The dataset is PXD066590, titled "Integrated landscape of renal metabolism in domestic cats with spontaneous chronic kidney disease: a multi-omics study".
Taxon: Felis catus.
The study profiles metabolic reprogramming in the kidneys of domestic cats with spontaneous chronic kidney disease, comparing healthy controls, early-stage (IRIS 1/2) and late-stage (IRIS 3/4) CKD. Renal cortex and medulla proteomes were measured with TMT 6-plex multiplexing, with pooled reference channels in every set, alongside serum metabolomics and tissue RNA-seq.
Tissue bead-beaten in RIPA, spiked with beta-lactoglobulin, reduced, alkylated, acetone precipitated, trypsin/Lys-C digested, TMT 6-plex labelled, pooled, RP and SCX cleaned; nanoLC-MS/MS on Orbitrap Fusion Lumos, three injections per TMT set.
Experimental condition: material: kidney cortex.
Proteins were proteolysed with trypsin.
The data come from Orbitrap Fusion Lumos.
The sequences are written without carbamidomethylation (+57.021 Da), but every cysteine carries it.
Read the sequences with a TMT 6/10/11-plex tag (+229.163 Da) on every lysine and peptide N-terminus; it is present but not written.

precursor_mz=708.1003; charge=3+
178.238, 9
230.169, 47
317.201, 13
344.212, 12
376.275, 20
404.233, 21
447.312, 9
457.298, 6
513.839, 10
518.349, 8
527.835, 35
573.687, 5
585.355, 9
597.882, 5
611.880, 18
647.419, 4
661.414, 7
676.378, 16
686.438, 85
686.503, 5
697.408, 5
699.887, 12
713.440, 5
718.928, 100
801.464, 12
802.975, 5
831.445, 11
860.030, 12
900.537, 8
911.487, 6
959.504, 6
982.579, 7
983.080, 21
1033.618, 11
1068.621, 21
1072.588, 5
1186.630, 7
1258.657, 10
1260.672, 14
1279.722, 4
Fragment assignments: 230.169 (whole tag) | 317.201 (b1) | 376.275 (y1) | 404.233 (b2) | 447.312 (y2) | 518.349 (y3) | 527.835 (b6^2+) | 573.687 (y13^3+) | 611.880 (b8^2+) | 661.414 (b9^2+) | 686.438 (y5) | 697.408 (b5) | 713.440 (y10^2+) | 718.928 (b10^2+) | 801.464 (y6) | 802.975 (b12^2+) | 860.030 (y13^2+) | 900.537 (y7) | 1068.621 (y9)
Proposed peptide: SSPPVKPAVDPAAAK
ID confidence: 99%
Modifications: only the fixed ones
Theoretical neutral mass: 2121.2766 Da
Mass error: +1.2 ppm
Bonds covered: 10 of 14
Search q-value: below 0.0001
From protein: Anamorsin (CIAPIN1, A0ABI7VW82)
Protein positions: 201-215
Taxon: Felis catus
Order taken from the database: P3-V5, P7-A8, P11-A12